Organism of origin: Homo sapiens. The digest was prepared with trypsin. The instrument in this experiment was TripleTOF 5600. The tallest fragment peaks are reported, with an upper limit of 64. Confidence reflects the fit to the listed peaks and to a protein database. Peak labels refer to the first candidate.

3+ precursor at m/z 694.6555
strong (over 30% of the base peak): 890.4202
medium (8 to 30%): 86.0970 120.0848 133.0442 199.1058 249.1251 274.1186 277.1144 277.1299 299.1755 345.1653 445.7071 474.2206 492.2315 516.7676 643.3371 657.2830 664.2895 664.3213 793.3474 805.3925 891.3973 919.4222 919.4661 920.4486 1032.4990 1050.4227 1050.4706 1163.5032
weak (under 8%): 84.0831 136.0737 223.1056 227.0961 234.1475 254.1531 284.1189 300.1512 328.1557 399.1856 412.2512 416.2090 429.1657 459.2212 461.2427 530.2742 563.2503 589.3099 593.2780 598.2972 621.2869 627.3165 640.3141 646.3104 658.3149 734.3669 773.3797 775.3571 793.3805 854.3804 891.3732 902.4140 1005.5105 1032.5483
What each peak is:
immonium L/I: 86.0970
immonium C(cam): 133.0442
y2+: 234.1475
a2+: 249.1251
b2+: 277.1144
int(PETA): 399.1856
y8++: 445.7071
b4+: 461.2427
y4-H2O+: 474.2206
y4+: 492.2315
y6-H2O+: 646.3104
y6+: 664.3213
b6+: 734.3669
y7-H2O+: 775.3571
y7+: 793.3474
b7+: 805.3925
y8+: 890.4202
b8-NH3+: 902.4140
b8+: 919.4222
b9+: 1032.4990
y9+: 1050.4227
y10+: 1163.5032
Assignment: FELAC[Carbamidomethyl]LANLC[Carbamidomethyl]PETAEESK (confident, 99%)
Elemental formula: C88H140N22O32S2 | Error: +0.1 ppm | Backbone bonds with an ion: 11 of 17 | From protein: DNA-directed RNA polymerase II subunit RPB4 (POLR2D, O15514) | Taxon: Homo sapiens | Precursor neutral mass: 2080.945 Da